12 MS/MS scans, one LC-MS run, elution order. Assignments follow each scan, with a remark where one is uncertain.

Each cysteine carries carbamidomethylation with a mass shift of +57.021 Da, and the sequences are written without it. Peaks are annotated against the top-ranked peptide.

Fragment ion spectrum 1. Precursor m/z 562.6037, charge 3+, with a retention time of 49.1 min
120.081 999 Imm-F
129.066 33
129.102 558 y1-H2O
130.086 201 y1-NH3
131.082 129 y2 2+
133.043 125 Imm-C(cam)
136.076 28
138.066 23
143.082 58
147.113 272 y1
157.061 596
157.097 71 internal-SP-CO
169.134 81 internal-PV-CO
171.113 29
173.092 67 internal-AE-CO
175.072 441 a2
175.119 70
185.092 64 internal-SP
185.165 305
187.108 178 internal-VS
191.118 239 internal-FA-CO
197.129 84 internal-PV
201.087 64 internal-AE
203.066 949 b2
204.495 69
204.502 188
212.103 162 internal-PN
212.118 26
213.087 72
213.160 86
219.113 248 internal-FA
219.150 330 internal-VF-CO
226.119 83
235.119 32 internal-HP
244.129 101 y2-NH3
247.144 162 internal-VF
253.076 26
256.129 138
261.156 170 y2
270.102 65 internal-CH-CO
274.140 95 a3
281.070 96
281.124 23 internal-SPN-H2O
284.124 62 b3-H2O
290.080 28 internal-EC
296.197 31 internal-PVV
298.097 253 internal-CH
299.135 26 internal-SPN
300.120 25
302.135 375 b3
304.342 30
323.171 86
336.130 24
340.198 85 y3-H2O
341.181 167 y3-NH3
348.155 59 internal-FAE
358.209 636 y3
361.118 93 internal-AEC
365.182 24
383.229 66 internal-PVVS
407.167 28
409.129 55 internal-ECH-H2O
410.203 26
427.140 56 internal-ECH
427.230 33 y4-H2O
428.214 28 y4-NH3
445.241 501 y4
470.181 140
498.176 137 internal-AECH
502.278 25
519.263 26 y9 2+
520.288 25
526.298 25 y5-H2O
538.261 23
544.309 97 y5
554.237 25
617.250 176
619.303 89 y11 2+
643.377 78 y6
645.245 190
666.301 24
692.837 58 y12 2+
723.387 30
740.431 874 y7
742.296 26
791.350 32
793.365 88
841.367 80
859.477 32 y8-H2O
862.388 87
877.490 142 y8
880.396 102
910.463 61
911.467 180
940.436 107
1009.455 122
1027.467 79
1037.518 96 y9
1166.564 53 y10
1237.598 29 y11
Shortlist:
1) SDVFAECHPVVSPNK, confident
Mods: only the fixed ones
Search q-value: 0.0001

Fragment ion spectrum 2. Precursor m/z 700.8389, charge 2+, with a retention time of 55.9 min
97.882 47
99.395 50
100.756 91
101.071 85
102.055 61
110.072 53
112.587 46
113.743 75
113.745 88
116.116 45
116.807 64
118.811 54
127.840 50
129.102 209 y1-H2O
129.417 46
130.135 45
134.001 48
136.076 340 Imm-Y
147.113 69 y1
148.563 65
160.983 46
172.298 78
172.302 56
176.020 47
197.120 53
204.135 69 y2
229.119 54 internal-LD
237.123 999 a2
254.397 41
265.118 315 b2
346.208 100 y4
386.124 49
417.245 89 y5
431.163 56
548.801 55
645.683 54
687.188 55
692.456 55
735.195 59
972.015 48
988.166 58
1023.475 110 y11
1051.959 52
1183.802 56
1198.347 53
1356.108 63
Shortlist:
1) TYLDGGDYVAAAGK, probable
Mods: none
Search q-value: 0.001

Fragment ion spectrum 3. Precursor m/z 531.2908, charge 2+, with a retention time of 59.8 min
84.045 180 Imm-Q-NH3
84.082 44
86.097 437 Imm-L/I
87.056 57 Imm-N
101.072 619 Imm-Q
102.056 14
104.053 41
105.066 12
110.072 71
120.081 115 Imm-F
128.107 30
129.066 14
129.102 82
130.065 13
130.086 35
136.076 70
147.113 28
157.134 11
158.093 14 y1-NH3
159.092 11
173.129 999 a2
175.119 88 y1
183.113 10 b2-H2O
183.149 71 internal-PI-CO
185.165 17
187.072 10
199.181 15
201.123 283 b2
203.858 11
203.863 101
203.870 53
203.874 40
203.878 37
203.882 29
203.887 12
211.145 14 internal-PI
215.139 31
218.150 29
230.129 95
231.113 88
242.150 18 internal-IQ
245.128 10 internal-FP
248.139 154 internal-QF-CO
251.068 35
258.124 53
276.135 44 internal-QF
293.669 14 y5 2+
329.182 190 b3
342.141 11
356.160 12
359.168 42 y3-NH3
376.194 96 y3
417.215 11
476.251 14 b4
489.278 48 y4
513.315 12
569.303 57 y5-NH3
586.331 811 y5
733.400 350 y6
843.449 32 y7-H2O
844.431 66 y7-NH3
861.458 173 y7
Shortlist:
1) SIQFPISNR, confident
Mods: none
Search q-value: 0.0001

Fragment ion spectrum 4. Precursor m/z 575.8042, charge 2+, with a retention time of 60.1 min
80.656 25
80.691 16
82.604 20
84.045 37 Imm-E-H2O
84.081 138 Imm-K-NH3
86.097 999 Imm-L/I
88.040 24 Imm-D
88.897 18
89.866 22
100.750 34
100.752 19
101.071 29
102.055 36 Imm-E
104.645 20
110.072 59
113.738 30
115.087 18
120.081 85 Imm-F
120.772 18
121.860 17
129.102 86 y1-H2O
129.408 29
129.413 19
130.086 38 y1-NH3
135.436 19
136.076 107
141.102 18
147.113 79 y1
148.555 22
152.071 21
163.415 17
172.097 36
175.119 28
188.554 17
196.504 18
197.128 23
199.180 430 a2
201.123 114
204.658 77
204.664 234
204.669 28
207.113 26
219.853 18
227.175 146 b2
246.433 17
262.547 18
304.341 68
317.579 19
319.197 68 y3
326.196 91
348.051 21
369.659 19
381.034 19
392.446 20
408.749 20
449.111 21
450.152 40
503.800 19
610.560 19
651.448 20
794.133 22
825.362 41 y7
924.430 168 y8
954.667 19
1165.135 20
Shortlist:
1) IIVDEFDATK, probable
Mods: none
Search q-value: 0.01

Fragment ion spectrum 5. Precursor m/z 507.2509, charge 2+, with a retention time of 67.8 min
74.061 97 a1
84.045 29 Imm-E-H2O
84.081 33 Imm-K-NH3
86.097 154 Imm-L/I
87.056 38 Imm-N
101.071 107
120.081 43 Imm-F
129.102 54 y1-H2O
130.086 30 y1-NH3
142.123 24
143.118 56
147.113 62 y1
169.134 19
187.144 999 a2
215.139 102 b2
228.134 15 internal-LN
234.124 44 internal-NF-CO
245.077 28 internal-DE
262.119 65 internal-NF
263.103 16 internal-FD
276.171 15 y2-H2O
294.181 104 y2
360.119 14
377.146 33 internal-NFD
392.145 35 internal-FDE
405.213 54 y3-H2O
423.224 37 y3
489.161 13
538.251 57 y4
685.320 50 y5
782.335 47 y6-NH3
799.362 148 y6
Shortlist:
1) TLNFDEFK, confident
Mods: none
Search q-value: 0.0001

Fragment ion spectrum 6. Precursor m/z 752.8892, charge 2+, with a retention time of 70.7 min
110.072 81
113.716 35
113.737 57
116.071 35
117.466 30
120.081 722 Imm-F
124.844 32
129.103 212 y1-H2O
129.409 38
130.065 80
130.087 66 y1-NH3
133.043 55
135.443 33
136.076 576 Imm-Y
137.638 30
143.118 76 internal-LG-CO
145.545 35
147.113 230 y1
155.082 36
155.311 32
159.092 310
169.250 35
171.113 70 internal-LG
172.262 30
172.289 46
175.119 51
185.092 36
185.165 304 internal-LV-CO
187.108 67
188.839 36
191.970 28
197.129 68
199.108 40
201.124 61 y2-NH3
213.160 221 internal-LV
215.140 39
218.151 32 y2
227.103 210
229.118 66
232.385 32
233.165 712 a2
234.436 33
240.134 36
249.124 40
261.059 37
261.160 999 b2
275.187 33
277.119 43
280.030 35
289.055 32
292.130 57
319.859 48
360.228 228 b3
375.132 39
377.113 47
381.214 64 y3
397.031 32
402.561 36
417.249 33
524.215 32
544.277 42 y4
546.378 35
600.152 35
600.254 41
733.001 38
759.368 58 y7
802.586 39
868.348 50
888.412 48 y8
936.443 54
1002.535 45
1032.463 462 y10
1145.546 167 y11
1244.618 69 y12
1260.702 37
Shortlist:
1) FLVLGSEGGTYYAK, confident
Mods: none
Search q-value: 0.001

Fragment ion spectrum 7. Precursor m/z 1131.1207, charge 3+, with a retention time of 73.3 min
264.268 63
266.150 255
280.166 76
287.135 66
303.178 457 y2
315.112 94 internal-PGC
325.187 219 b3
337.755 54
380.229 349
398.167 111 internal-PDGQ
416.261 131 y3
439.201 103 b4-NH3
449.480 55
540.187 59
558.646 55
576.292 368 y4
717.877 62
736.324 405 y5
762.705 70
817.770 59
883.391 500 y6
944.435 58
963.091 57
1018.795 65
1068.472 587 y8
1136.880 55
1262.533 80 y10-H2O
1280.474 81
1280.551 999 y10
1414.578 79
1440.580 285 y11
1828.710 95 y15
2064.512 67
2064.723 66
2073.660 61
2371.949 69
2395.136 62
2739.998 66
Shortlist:
1) LNPMPGCSLGMTGCSGDSECPDGQFCCLQR, probable
Mods: only the fixed ones
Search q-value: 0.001

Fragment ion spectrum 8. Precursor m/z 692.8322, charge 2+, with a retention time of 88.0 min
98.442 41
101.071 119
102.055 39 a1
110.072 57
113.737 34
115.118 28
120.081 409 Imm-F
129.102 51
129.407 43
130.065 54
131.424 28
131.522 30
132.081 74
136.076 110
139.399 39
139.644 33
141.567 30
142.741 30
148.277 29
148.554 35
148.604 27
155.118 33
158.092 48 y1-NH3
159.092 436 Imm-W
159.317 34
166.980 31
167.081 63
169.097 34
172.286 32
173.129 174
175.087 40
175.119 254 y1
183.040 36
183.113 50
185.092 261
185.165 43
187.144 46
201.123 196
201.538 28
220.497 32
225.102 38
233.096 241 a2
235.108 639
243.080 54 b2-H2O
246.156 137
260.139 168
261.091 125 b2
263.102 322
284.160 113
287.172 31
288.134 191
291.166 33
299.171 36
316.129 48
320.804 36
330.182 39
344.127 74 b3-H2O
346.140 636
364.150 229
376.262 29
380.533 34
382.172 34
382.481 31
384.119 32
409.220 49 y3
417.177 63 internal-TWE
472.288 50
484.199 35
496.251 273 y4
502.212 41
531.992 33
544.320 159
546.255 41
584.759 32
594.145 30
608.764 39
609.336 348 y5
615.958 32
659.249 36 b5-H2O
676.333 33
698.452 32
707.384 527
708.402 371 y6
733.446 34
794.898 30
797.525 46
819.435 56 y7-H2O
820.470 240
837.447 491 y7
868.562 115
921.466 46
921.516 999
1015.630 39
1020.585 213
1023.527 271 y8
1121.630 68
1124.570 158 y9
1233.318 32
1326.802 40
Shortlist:
1) EMTWEVLSFSR, confident
Mods: none
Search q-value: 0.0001

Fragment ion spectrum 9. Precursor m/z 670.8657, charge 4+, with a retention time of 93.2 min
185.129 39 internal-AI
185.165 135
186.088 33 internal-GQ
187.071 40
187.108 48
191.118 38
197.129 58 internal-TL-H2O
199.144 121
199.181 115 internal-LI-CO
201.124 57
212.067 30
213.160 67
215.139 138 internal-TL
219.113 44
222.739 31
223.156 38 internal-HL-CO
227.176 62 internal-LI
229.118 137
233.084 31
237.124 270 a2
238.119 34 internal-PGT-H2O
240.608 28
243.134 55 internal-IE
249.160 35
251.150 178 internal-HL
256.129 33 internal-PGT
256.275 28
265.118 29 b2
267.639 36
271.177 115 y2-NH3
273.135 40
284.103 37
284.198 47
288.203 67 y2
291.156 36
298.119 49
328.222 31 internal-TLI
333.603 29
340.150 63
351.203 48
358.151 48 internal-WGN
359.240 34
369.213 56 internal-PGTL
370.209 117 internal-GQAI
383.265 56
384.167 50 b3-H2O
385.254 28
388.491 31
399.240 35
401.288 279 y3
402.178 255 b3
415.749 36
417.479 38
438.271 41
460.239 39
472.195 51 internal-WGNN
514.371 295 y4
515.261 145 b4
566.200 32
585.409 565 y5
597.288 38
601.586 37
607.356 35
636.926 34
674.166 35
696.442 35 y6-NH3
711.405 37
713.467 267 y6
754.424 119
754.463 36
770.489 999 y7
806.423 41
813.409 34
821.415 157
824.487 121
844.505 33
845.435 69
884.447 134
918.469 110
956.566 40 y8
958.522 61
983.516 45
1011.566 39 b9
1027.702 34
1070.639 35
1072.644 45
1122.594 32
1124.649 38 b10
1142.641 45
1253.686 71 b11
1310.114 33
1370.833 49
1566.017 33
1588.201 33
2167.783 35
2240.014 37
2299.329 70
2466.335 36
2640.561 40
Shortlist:
1) TYHLKPGTLIEWGNNWGQAILIR, confident
Mods: none
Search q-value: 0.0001

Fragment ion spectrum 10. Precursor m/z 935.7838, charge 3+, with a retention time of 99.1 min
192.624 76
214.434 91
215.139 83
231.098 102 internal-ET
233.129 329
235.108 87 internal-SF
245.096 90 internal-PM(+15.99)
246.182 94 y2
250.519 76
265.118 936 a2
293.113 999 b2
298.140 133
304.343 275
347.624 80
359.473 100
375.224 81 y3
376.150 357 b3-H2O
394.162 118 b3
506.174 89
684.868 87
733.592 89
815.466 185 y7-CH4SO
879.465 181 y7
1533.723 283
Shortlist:
1) YETPYDSFPVRLDLDDPM(+15.99)FLEVK, possible

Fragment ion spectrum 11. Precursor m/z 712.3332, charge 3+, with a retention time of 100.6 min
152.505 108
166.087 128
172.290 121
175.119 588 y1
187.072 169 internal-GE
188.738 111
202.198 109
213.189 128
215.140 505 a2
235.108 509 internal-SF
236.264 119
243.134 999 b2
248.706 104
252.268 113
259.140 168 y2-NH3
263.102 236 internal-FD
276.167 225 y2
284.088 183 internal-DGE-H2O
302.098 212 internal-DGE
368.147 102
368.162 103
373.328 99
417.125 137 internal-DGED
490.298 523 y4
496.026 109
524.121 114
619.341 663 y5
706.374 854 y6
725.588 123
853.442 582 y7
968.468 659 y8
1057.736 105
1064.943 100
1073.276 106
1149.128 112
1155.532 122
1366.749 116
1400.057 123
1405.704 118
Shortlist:
1) IEIESFFDGEDFSETLTR, probable
Mods: none
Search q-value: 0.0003

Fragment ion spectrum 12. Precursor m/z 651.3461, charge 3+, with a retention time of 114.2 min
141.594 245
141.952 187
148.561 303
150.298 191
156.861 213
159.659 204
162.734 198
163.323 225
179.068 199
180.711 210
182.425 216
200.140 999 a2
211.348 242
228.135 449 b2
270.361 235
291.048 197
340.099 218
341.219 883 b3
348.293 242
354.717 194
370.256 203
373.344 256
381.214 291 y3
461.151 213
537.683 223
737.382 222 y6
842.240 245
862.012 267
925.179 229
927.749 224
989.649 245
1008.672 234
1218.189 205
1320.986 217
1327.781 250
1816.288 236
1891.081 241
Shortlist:
1) NLLLSTTEETIEQVFSK, probable
Mods: none
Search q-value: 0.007

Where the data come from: Cleavage enzyme: trypsin. Measurements were performed with Q Exactive as the instrument.